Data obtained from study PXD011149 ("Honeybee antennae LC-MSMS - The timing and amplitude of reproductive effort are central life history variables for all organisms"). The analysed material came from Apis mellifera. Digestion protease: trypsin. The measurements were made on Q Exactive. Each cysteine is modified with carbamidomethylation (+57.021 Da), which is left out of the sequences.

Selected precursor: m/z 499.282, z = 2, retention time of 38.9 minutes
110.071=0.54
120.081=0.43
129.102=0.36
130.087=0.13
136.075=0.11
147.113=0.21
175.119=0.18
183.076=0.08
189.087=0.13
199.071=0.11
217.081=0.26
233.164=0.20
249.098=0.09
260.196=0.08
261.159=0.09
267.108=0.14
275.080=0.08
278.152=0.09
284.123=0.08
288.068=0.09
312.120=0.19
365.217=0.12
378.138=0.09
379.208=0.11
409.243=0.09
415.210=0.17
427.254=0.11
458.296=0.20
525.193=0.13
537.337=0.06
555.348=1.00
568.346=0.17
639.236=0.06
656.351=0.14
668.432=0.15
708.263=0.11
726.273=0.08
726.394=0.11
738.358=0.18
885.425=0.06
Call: [Acetyl]-ASELPPTLK
Estimated confidence: 99%
Next best: none close
Matched intensity: 40%; Bond coverage: 5 of 8; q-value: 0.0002; Taxon: Apis mellifera; Order not shown by the fragments: A1-E3, P6-T7
Ions assigned: 147.113 [y1+]; 260.196 [y2+]; 458.296 [y4+]; 555.348 [y5+]; 668.432 [y6+]; 738.358 [b7+]; 129.102 [y1-H2O+]; 130.087 [y1-NH3+]; 537.337 [y5-H2O+]; 183.076 [b2-H2O+]; 312.120 [b3-H2O+]; 409.243 [LPPT internal]